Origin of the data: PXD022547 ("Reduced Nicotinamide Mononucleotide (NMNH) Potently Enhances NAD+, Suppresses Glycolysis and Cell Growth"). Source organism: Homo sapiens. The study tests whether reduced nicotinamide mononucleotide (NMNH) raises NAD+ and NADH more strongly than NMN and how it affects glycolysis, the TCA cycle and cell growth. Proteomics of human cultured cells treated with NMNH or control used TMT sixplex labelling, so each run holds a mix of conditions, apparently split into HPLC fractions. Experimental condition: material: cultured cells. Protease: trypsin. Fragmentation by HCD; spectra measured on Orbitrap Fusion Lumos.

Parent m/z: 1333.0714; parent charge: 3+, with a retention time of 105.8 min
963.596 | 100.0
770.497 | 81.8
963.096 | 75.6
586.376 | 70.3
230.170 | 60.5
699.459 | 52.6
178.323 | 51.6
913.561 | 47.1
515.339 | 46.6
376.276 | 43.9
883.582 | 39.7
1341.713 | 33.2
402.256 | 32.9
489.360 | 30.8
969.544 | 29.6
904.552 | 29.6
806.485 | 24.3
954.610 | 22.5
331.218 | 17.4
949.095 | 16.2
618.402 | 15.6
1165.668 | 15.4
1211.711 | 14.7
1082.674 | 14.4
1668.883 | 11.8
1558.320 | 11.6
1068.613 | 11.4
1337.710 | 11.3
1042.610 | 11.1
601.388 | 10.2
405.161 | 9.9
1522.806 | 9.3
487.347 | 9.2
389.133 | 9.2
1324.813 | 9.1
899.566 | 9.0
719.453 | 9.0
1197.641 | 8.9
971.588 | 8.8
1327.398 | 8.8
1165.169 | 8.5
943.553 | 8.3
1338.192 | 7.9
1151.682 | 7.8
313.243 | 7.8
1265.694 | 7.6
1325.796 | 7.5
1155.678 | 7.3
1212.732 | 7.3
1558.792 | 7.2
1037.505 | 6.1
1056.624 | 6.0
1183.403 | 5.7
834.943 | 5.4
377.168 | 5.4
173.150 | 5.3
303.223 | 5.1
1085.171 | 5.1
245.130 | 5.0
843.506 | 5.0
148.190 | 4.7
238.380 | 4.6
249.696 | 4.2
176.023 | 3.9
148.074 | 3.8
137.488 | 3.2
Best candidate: (+229.16)-TALALAIAQELGSK(+229.16)VPFC(+57.02)PMVGSEVYSTEIK(+229.16)
Estimated confidence: 99%
Molecular formula: C172[13C]12H301N38[15N]3O52S2
Theoretical neutral mass: 3996.1924 Da
Backbone bonds with an ion: 23 of 30
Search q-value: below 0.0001
Organism: Homo sapiens
Neutral mass: 3996.192 Da
Order taken from the database: G12-K14, P16-C18, P19-V21, G22-S23
Peak annotations:
963.596 b15++ isotope
770.497 b6+
963.096 b15++
586.376 b4+
230.170 tag ion
699.459 b5+
913.561 b14++
515.339 b3+
376.276 y1+
883.582 b7+
1341.713 y10+
402.256 b2+
489.360 y2+
969.544 y6+
904.552 b14-H2O++
806.485 y5+
954.610 b8+
331.218 b1+
618.402 y3+
1165.668 b18++ isotope
1211.711 b10+
1082.674 b9+
1668.883 y13+
1068.613 y7+
601.388 int GSK(+229.16)V
405.161 int PFC(+57.02)
487.347 a3+
389.133 int C(+57.02)PM
1324.813 b11+
719.453 y4+
1197.641 y8+
1327.398 precursor-NH3+++
1165.169 b18++
834.943 y13++
303.223 a1+
245.130 int PF